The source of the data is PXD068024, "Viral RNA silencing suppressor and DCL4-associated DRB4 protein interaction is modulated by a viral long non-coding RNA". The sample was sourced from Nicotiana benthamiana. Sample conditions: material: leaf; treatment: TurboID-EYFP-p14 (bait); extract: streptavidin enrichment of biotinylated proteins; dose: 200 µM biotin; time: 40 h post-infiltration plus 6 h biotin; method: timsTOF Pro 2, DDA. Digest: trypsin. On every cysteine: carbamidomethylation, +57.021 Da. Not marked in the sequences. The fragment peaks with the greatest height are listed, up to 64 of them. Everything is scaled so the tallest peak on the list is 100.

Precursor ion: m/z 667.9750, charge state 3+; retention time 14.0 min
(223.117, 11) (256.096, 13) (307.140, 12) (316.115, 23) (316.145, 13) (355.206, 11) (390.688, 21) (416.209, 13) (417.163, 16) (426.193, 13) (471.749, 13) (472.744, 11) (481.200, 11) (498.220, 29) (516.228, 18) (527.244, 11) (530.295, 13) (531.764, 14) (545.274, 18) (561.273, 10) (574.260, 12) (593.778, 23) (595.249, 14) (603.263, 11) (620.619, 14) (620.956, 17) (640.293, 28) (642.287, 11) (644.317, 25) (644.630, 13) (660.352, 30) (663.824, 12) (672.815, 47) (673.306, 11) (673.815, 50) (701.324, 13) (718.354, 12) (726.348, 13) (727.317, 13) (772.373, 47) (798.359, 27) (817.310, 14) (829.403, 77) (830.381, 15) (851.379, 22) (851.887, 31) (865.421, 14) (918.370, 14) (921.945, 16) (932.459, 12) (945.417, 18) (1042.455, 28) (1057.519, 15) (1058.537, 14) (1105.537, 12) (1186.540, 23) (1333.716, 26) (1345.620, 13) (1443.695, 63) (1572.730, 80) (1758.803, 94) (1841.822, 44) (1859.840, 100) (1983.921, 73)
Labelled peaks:
mz,ion
307.14,y2+
316.12,internal GEE
417.16,internal TGEE
426.19,y3-H2O+
471.75,y9++
593.78,y11++
620.62,y18+++
620.96,y18+++ iso1
640.29,b7-H2O+
644.32,y5+
672.82,y13++
727.32,b8-H2O+
772.37,y7+
798.36,b9-H2O+
829.40,y8+
851.38,y16++
851.89,y16++ iso1
945.42,b10+
1057.52,y10+
1186.54,y11+
1443.70,y14+
1572.73,y15+
1758.80,y17+
1841.82,y18-H2O+
1859.84,y18+
Candidate sequences:
#1 AATGEEVSAEDLGGATVHCK (firm, 99%)
Theoretical neutral mass: 2000.9109 Da | Precursor error: -3.9 ppm | Bonds covered: 13 of 19 | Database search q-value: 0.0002 | Observed mass: 2000.903 Da | Order not fixed by the main ion series: S8-A9, G14-A15, T16-H18, C19-K20